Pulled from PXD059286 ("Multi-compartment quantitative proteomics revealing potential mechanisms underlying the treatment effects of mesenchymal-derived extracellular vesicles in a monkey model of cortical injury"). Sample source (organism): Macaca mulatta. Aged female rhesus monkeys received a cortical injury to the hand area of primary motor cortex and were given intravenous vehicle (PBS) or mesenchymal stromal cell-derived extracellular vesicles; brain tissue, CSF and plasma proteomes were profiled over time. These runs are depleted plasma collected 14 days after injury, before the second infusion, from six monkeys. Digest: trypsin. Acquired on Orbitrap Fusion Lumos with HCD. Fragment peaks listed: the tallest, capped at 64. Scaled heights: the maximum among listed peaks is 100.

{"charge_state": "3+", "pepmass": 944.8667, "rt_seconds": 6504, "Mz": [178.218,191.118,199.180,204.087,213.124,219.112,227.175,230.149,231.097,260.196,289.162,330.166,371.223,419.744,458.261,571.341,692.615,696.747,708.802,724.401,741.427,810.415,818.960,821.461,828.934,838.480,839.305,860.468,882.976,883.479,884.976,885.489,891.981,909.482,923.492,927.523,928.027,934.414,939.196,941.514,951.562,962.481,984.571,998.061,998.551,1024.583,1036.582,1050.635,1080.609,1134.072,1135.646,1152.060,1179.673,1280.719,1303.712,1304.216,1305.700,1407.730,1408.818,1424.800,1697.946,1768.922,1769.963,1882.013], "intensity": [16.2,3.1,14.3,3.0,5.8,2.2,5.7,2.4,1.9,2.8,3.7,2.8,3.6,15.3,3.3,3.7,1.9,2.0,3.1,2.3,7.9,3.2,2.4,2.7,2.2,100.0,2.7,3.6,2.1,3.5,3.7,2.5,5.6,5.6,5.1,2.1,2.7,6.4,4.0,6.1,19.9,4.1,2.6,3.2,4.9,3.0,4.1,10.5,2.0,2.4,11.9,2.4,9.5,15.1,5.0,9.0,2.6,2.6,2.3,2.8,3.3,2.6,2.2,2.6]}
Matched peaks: [(289.162, "y2 +NR"), (741.427, "y6"), (838.480, "y7 +P"), (419.744, "y7 2+"), (951.562, "y8 +I"), (1050.635, "y9 +V"), (1179.673, "y10 +E"), (1280.719, "y11 +T"), (1408.818, "y12 +K"), (1697.946, "y15 +STT"), (1080.609, "y19 2+"), (1303.712, "y24 2+"), (227.175, "b2 +LL"), (371.223, "b4 +SG"), (458.261, "b5 +S"), (923.492, "b9"), (1036.582, "b10 +L"), (1135.646, "b11 +V"), (891.981, "b17 2+"), (1882.013, "b18 +V"), (941.514, "b18 2+"), (998.061, "b19 2+ +I"), (724.401, "y6-NH3"), (821.461, "y7-NH3"), (1305.700, "b13-H2O"), (1407.730, "b14-NH3"), (818.960, "b16-NH3 2+"), (882.976, "b17-H2O 2+"), (883.479, "b17-NH3 2+"), (199.180, "a2"), (939.196, "prec-NH3 3+"), (230.149, "int. TK"), (231.097, "int. TE"), (330.166, "int. TEV"), (1304.216, "y24 2+ isotope")]
Proposed sequence: LLSGSNTLHLVSTTKTEVIPPLIENR (confidence 99%)
Modified residues: none; Formula: C125H214N34O40; Matched intensity: 74%; Backbone bonds with an ion: 15 of 25; Protein's organism: Macaca mulatta; Measured neutral mass: 2831.578 Da; Stretches of unproven order: S3-G4, N6-T7, L8-H9, S12-T14, P21-E24, N25-R26